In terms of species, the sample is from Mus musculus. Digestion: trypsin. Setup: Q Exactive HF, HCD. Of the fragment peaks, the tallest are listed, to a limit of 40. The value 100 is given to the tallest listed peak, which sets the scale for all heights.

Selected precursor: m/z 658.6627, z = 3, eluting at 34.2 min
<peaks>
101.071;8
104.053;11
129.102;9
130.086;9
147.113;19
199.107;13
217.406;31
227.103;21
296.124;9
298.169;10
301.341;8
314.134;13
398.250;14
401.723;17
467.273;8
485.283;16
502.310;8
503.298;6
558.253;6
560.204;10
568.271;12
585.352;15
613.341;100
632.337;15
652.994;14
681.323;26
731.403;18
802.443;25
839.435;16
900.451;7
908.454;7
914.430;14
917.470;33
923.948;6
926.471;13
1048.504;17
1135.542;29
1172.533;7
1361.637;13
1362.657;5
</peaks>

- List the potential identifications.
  {"RAVASQPESMDAVERAEK": "99%"}

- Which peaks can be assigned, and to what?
  147.113 y_1, 503.298 y_4, 632.337 y_5, 731.403 y_6, 802.443 y_7, 401.723 y_7++, 917.470 y_8, 1048.504 y_9, 1135.542 y_10, 568.271 y_10++, 1361.637 y_12, 681.323 y_12++, 398.250 b_4, 485.283 b_5, 613.341 b_6, 839.435 b_8, 926.471 b_9, 1172.533 b_11, 914.430 b_17++, 129.102 y_1-H2O, 130.086 y_1-NH3, 900.451 y_8-NH3, 467.273 b_5-H2O, 298.169 b_6-H2O++, 908.454 b_9-H2O, 652.994 parent-NH3+++, 199.107 internal PE-CO, 227.103 internal PE, 296.124 internal PES-H2O, 314.134 internal PES, 560.204 internal PESMD, 101.071 immonium Q, 104.053 immonium M

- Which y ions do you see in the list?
  y1, y4, y5, y6, y7, y8, y9, y10 and y12.